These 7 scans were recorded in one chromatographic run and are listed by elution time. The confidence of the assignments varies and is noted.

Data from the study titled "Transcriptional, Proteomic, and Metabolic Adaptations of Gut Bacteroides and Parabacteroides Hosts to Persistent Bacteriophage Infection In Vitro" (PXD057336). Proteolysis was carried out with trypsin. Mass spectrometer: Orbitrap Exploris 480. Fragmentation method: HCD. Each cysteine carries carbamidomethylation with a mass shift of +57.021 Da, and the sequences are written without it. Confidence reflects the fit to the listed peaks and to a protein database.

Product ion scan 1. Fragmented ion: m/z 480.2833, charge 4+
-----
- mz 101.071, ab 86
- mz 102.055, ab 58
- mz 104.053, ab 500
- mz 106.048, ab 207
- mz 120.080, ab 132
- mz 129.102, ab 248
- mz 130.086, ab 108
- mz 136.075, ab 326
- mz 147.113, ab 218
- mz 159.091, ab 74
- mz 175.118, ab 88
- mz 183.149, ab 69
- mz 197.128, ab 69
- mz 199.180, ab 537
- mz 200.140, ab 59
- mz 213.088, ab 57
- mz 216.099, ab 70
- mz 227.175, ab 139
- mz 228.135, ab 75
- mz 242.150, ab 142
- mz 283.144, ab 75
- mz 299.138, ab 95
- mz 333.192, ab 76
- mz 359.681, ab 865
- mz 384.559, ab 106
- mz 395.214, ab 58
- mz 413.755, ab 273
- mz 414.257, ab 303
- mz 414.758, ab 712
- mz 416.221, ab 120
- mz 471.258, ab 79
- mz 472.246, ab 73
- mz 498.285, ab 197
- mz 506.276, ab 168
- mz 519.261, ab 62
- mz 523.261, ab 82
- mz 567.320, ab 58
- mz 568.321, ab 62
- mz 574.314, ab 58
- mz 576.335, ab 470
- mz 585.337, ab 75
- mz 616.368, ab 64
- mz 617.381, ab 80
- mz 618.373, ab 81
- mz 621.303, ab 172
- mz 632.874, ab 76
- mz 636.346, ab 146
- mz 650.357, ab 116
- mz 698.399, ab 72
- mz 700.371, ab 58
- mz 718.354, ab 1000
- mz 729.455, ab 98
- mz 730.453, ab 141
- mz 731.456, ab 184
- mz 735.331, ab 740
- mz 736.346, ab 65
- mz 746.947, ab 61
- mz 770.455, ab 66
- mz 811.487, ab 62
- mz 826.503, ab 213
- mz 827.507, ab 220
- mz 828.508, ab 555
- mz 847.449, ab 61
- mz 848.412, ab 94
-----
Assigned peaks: 147.113 (y1 +K); 617.381 (y6); 730.453 (y7 +I); 827.507 (y8 +P); 414.257 (y8^2+); 228.135 (b2 +IN); 129.102 (y1-H2O); 130.086 (y1-NH3); 200.140 (a2); 136.075 (Imm-Y)
Match: INLAYTKVTSPISGRIGK
Confidence in the match: 85%
Alternative assignments: other (15%)
Monoisotopic mass: 1917.1047 Da
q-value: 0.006
Source protein: Multidrug efflux RND transporter periplasmic adaptor subunit AcrA (acrA, A0A6I0S638)

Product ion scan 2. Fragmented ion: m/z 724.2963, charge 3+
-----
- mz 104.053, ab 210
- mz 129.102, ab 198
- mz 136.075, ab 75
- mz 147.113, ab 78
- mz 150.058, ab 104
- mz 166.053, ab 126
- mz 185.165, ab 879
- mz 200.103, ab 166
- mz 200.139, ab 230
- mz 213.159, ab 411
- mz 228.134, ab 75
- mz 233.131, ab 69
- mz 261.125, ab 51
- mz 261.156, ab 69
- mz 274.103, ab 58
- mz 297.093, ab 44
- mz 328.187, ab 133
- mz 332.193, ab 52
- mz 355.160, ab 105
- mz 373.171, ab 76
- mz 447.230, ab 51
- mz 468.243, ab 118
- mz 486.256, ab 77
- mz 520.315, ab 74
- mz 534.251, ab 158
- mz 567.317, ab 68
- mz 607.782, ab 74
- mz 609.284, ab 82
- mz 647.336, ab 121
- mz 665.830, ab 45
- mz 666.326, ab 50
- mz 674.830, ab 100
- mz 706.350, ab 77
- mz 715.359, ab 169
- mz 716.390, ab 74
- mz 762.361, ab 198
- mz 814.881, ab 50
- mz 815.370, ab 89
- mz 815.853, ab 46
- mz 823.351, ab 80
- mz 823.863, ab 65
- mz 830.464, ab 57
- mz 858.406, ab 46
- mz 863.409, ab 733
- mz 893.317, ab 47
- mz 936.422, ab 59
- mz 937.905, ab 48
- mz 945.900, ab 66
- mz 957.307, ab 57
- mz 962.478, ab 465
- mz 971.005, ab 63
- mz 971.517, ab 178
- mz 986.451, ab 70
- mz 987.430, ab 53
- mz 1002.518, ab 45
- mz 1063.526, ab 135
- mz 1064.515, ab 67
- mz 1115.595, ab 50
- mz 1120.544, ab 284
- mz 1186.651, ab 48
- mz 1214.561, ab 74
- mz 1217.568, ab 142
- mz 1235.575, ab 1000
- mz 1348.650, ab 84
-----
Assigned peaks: 166.053 (y1 +M(ox)); 297.093 (y2 +M); 373.171 (b3 +KED); 858.406 (b7); 1214.561 (b11); 607.782 (b11^2+); 815.370 (b16^2+); 937.905 (b19^2+ +MGG); 355.160 (b3-H2O); 104.053 (Imm-M)
Match: KEDKPEMPMGAPGM(ox)GGMGGMM(ox)
Confidence in the match: 50%
Alternative assignments: KEDKPEMPMGAPGM(ox)GGMGGM(ox)M (15%); KEDKPEMPMGAPGMGGM(ox)GGMM(ox) (15%); other (20%)
The site of the modification is ambiguous.
Probably co-isolated: VLDGTVTDLSDANK (2+), giving 147.113 (y1); 213.159 (b2); 261.156 (y2); 328.187 (b3); 332.193 (y3); 486.256 (b5); 534.251 (y5); 647.336 (y6); 762.361 (y7); 863.409 (y8); 962.478 (y9); 1063.526 (y10); 1120.544 (y11); 1235.575 (y12)

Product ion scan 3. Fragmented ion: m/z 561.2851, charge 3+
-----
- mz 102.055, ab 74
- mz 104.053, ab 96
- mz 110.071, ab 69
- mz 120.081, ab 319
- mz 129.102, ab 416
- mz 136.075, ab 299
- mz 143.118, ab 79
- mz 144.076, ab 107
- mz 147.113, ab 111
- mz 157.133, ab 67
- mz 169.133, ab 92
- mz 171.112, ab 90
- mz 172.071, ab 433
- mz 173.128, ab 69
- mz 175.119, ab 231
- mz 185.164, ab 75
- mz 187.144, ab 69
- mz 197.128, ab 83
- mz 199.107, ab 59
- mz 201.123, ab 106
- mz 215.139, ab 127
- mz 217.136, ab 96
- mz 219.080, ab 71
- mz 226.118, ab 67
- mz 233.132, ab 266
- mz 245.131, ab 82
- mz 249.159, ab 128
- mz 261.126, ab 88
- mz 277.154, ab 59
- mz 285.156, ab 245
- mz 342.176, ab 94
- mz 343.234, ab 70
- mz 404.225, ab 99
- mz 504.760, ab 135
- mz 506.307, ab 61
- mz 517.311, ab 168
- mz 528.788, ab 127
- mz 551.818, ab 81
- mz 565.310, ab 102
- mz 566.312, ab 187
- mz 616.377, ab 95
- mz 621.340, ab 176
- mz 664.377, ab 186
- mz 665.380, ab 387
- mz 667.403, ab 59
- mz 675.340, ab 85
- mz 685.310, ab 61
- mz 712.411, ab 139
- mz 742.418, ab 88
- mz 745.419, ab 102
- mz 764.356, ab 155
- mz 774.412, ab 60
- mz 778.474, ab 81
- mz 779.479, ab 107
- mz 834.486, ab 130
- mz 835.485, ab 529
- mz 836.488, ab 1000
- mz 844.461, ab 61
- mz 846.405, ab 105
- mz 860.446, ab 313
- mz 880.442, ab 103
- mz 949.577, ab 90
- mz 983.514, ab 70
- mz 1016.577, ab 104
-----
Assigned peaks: 147.113 (y1 +K); 404.225 (y3 +AW); 517.311 (y4 +I); 129.102 (y1-H2O); 102.055 (Imm-E); 136.075 (Imm-Y)
Match: VQLYATSGESEIAWK
Confidence in the match: 40%
Alternative assignments: other (60%)

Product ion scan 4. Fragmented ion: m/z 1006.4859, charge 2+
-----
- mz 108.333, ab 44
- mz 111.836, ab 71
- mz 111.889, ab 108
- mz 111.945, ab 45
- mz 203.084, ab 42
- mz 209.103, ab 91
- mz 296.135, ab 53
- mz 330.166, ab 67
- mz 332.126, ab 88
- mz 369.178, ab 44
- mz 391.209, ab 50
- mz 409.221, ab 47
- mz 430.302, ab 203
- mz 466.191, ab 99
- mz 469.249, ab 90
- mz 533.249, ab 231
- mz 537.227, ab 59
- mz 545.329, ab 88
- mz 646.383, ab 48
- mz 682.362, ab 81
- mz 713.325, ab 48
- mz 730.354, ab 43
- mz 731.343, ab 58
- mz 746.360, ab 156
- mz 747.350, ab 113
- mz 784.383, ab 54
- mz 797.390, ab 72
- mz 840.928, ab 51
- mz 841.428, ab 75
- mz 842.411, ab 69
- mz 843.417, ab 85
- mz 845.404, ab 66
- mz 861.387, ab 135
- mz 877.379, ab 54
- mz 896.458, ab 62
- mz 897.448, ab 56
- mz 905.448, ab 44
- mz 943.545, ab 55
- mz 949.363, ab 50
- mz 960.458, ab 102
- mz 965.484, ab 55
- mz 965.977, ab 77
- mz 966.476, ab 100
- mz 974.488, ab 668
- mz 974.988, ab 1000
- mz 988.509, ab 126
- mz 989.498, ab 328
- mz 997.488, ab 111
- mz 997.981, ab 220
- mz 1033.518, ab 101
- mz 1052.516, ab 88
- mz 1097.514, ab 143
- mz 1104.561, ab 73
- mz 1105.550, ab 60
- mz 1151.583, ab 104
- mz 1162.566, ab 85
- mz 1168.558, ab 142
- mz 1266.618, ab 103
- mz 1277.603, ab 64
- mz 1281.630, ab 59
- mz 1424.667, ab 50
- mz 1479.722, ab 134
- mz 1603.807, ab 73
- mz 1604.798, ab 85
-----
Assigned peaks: 533.249 (y4); 746.360 (y7 +GGV); 861.387 (y8 +D); 960.458 (y9 +V); 1097.514 (y10 +H); 1168.558 (y11 +A); 1281.630 (y12 +L); 784.383 (y15^2+ +GTQ); 840.928 (y16^2+ +L); 905.448 (y17^2+ +E); 203.084 (b2 +MA); 332.126 (b3 +E); 731.343 (b7); 1052.516 (b10 +LAH); 1151.583 (b11 +V); 1266.618 (b12 +D); 1479.722 (b15 +GGV); 469.249 (y4-CH4SO); 682.362 (y7-CH4SO); 797.390 (y8-CH4SO); 896.458 (y9-CH4SO); 1033.518 (y10-CH4SO); 713.325 (b7-H2O); 897.448 (b9-H2O); 974.488 (parent-CH4SO^2+); 997.488 (parent-H2O^2+); 997.981 (parent-NH3^2+); 841.428 (y16^2+ iso1); 974.988 (parent-CH4SO^2+ iso1)
Match: MAELGTQLAHVDGGVPNM(ox)R
Confidence in the match: 99%
Alternative assignments: none
Monoisotopic mass: 2010.9615 Da
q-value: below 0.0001

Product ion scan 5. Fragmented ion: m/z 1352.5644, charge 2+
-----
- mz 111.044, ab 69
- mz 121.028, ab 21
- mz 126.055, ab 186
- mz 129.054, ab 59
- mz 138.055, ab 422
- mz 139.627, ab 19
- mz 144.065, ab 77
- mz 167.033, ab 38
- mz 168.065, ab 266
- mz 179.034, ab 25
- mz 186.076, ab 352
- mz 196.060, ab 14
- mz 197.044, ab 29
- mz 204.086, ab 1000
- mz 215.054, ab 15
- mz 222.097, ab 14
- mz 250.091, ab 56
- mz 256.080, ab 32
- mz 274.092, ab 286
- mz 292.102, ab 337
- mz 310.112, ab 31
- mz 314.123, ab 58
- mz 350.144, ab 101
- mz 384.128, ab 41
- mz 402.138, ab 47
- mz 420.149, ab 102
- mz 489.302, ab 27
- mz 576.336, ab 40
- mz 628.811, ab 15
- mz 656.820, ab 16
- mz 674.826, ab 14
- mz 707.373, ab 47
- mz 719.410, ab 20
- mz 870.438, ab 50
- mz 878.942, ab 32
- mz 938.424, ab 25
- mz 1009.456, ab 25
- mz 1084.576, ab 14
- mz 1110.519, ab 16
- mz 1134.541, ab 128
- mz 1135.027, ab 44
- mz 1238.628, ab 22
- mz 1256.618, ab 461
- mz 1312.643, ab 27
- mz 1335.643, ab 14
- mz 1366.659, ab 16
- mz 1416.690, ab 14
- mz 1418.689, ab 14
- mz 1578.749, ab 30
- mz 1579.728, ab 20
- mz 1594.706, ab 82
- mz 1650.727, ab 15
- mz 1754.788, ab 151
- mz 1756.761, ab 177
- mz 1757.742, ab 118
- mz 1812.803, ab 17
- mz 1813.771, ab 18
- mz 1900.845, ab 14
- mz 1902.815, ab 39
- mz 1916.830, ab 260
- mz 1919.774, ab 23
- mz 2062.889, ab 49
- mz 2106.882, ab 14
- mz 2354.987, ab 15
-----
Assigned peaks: none
Match: no confident match

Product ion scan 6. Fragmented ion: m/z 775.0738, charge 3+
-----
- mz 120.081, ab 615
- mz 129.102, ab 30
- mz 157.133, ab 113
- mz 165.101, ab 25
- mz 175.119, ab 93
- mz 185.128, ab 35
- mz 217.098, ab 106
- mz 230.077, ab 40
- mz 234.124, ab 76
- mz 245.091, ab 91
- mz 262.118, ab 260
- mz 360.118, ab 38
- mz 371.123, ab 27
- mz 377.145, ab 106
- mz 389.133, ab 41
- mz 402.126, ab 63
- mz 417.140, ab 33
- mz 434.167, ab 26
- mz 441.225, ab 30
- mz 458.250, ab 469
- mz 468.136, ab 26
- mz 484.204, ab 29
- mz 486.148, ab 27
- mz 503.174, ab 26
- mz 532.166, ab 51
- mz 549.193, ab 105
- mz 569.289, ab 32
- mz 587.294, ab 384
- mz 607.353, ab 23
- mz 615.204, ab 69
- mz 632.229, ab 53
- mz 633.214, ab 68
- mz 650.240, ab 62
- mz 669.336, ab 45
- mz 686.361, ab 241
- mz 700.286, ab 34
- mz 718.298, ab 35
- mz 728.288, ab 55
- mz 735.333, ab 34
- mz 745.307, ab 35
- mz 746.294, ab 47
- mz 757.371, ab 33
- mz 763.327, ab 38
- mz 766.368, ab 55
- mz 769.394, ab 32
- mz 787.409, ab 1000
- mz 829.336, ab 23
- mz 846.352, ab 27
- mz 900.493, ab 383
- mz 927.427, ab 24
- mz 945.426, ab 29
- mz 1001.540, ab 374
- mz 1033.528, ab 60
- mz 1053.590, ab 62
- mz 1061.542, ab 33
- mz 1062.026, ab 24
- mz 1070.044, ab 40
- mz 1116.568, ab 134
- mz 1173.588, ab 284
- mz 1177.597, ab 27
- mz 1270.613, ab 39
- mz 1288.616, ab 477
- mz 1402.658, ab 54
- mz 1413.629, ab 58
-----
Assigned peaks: 607.353 (y5); 1177.597 (y10); 1070.044 (y19^2+); 185.128 (b2 +AI); 1033.528 (b10); 129.102 (y1-H2O); 1061.542 (y19-NH3^2+); 157.133 (a2); 769.394 (parent-NH3^3+); 120.081 (Imm-F)
Match: AIDDALHSPLLNNNDIFNAKK
Confidence in the match: 60%
Alternative assignments: other (40%)
Probably co-isolated: FNDGDTITVEPWR (2+), giving 175.119 (y1); 262.118 (b2); 377.145 (b3); 434.167 (b4); 458.250 (y3); 549.193 (b5); 587.294 (y4); 650.240 (b6); 686.361 (y5); 763.327 (b7); 787.409 (y6); 900.493 (y7); 1001.540 (y8); 1116.568 (y9); 1173.588 (y10); 1288.616 (y11); 1402.658 (y12)

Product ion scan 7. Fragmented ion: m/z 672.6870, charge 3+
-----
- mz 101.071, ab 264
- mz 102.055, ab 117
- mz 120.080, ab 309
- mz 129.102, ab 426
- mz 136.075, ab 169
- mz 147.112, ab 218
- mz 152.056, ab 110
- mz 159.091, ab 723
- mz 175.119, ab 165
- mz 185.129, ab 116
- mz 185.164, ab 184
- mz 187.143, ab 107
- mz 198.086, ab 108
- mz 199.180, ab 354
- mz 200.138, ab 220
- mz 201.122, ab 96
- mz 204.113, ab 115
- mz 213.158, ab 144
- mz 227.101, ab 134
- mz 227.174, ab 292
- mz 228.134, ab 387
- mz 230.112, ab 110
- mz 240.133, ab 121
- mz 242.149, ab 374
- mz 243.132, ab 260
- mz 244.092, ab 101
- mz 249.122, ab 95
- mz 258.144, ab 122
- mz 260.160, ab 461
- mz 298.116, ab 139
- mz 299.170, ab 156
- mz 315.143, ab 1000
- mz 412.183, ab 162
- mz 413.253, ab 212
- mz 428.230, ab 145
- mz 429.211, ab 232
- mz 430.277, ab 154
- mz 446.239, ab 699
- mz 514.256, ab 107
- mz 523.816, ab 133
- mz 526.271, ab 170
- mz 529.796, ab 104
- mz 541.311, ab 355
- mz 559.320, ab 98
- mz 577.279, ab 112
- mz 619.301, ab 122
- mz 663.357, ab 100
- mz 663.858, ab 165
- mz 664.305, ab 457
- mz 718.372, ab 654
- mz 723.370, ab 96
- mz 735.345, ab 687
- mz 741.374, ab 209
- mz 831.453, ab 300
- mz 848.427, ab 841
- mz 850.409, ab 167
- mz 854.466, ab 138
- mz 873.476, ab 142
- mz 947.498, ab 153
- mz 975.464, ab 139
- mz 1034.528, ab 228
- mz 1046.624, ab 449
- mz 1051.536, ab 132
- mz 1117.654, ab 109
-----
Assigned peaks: 175.119 (y1 +R); 577.279 (y4 +CLE); 664.305 (y5 +S); 735.345 (y6 +A); 848.427 (y7 +I); 947.498 (y8 +V); 1034.528 (y9 +S); 227.174 (b2 +IL); 723.370 (b7-NH3); 1051.536 (b10-NH3); 199.180 (a2); 101.071 (Imm-Q); 102.055 (Imm-E)
Match: ILQDNGVLQSVIASCLER as its M+1 isotope
Confidence in the match: 90%
Alternative assignments: none
Monoisotopic mass: 2014.0517 Da